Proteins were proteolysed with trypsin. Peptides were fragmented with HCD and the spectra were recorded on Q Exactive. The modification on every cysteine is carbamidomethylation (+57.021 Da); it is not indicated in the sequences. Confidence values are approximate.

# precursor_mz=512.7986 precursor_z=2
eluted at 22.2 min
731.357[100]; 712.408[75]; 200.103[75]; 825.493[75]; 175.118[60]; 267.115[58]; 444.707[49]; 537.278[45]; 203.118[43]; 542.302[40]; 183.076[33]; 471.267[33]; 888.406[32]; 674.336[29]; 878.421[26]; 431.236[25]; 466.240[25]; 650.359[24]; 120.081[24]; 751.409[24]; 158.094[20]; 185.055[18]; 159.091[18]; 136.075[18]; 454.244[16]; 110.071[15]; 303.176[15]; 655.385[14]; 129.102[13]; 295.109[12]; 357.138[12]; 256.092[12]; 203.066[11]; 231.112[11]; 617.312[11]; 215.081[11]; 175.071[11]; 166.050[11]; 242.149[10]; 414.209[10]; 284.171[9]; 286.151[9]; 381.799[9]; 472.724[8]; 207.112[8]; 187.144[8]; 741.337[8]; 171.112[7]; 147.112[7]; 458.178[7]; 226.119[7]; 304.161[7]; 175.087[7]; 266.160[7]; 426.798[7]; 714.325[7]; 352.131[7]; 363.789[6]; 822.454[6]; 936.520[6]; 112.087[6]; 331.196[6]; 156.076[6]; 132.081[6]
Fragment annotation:
y_1	175.118
y_4	471.267
y_5	542.302
y_6	655.385
y_7	712.408
y_8	825.493
b_2	200.103
y_1-NH3	158.094
y_4-NH3	454.244
y_9-NH3	936.520
b_2-NH3	183.076
internal GIA	242.149
Imm-R-NH3	112.087
Sequence: AQLGIAPQAR [98%]
Mods: none; Formula: C44H77N15O13; Theoretical neutral mass: 1023.5825 Da; Precursor error: +0.1 ppm; Matched intensity: 35%; Bond coverage: 6 of 9; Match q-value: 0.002; Order not fixed by the main ion series: A1-Q2, P7-A9